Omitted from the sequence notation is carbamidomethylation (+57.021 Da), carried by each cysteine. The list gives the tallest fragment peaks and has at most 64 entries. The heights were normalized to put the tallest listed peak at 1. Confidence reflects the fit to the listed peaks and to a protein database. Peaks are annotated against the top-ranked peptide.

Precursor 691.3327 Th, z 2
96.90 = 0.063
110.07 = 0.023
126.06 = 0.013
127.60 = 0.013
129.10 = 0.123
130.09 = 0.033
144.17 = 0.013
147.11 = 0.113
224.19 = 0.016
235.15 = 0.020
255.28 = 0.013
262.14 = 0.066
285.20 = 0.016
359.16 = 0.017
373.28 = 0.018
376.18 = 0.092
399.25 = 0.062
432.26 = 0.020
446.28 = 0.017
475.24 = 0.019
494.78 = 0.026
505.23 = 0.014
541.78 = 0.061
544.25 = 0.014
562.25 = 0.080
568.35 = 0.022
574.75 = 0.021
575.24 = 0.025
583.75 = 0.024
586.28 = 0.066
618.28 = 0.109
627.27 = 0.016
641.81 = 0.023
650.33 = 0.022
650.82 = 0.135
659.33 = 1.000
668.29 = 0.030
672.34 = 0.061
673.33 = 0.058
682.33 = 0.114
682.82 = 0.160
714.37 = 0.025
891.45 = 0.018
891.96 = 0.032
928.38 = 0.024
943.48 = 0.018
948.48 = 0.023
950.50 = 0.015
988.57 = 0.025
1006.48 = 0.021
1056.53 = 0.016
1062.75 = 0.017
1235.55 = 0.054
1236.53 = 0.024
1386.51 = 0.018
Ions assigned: y1 +K = 147.11, y2 +D = 262.14, y3 +N = 376.18, y4 +E = 505.23, y5 +Y = 668.29, b2 +RK = 285.20, b3 +N = 399.25, b6 +PAM[+15.9949] = 714.37, b8 +YE = 1006.48, b10 +ND = 1235.55, b10 2+ = 618.28, y1-H2O = 129.10, y1-NH3 = 130.09, y3-NH3 = 359.16, b9-CH4SO = 1056.53, precursor-CH4SO 2+ = 659.33, precursor-H2O 2+ = 682.33, precursor-NH3 2+ = 682.82
Peptide: RKNPAM[+15.9949]YENDK
Probability correct: 99%
Error: +3.8 ppm
Explained intensity: 65%
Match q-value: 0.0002
Taxon: Mus musculus
Order not fixed by the main ion series: R1-K2, P4-M6

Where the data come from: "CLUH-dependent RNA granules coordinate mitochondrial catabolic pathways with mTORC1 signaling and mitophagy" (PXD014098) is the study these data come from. The origin of the sample is Mus musculus. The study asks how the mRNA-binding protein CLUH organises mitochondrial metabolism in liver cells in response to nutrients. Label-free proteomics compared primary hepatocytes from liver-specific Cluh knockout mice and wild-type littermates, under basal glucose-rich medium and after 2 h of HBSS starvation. Proteins extracted in 4% SDS, acetone precipitated, reduced/alkylated, LysC/trypsin digested, SDB-RPS StageTip desalted; Easy nLC 1000 with 50 cm C18 column, 240 min gradient, Q Exactive Plus DDA top10 HCD; MaxQuant LFQ. Experimental condition: material: primary hepatocytes; genotype: liver-specific Cluh knockout. Peptides were generated by digestion with trypsin. Fragmentation = HCD.